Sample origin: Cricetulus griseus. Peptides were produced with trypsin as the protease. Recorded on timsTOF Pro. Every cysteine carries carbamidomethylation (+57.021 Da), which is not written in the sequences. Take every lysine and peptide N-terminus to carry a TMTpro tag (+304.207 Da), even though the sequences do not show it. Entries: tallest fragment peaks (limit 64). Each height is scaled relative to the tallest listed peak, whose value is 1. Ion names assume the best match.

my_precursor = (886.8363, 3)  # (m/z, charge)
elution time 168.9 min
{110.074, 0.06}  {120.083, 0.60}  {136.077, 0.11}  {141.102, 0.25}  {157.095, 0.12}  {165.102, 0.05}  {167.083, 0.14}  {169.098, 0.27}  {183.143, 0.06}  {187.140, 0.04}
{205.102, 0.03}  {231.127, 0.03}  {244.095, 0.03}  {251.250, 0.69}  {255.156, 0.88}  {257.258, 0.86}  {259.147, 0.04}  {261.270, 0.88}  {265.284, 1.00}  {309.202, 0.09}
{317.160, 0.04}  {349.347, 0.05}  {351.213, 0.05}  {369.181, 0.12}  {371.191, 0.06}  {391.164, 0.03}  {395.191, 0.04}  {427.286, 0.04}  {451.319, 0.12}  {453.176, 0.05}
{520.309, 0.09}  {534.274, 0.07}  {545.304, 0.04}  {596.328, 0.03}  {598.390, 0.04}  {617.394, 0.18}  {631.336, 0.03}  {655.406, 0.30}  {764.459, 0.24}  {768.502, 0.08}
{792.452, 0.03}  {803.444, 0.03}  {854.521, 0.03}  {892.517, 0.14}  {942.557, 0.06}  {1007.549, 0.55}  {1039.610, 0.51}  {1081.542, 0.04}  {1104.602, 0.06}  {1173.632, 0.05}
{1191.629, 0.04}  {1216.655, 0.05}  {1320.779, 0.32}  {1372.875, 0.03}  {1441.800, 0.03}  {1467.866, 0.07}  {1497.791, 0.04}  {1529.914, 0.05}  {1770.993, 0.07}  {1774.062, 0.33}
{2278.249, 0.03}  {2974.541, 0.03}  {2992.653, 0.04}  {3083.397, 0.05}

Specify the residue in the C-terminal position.
K, lysine.

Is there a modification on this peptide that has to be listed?
The answer is no.

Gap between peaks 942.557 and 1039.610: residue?
Observed 97.053, residue mass 97.053, matched to proline (P).

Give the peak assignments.
120.083: imm. F
391.164: int(FQD)
451.319: y1
520.309: y7^2
598.390: y2
617.394: b4
655.406: y3
764.459: b5
768.502: y4
892.517: b6
942.557: y6
1007.549: b7
1039.610: y7
1104.602: b8
1173.632: b9-18
1191.629: b9
1320.779: y10
1467.866: y11

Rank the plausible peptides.
AGALFQDPSFPALPSSLGFK - 99%

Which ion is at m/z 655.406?
m/z 655.406 is identified as y3, representing the last 3 residues (GFK), charge 1+.

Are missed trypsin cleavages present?
None.